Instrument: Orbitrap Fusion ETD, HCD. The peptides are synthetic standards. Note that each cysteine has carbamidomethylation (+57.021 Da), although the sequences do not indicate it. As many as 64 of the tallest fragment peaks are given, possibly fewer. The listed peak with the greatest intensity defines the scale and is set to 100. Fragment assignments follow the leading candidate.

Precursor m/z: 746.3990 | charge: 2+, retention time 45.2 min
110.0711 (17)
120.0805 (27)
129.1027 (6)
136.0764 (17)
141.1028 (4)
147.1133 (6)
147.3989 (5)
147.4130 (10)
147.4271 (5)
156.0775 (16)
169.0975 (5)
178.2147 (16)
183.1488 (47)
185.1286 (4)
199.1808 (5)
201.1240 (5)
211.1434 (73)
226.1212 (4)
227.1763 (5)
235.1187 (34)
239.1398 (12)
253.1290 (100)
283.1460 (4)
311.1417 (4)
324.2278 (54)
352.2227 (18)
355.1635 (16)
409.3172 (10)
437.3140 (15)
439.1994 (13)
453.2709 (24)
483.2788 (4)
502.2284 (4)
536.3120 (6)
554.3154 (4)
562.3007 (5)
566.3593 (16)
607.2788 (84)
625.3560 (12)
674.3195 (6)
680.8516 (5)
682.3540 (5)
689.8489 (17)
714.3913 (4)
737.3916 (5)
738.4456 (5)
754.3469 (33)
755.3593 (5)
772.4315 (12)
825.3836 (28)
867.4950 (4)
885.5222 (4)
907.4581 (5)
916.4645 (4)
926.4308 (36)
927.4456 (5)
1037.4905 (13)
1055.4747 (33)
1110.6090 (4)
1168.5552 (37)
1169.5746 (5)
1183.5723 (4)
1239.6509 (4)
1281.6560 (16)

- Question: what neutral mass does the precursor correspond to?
  1490.783 Da, which is the difference m/z − 1.00728 multiplied by 2.

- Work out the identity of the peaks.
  [(110.0711, "H immonium"), (120.0805, "F immonium"), (141.1028, "int. PA-28"), (156.0775, "y1"), (169.0975, "int. PA"), (183.1488, "a2"), (199.1808, "int. IL-28"), (211.1434, "b2"), (226.1212, "int. PAG"), (227.1763, "int. IL"), (235.1187, "y2-18"), (253.1290, "y2"), (324.2278, "b3"), (355.1635, "int. PAGE"), (409.3172, "a4"), (437.3140, "b4"), (439.1994, "y4"), (453.2709, "int. PILE"), (554.3154, "int. PILET"), (566.3593, "b5"), (607.2788, "y6"), (625.3560, "int. PILETA"), (680.8516, "y13-18^2+"), (689.8489, "y13^2+"), (737.3916, "p-18^2+"), (738.4456, "b7"), (754.3469, "y7"), (755.3593, "y7 isotope"), (825.3836, "y8"), (867.4950, "b8-18"), (885.5222, "b8"), (926.4308, "y9"), (927.4456, "y9 isotope"), (1037.4905, "y10-18"), (1055.4747, "y10"), (1110.6090, "b11"), (1168.5552, "y11"), (1169.5746, "y11 isotope"), (1239.6509, "b12"), (1281.6560, "y12")]

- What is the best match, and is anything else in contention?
  LPILETAFPAGEPH (confidence 0.99)

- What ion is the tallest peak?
  m/z 253.1290 corresponds to y2, i.e. the last 2 residues (PH), charge 1+.

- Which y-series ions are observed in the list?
  y1, y2, y4, y6, y7, y8, y9, y10, y11, y12 and y13.

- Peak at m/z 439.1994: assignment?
  Identity of m/z 439.1994: y4 - the last 4 residues (GEPH), charge 1+.

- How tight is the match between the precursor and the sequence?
  The error is +4.4 ppm relative to the theoretical m/z of 746.3957.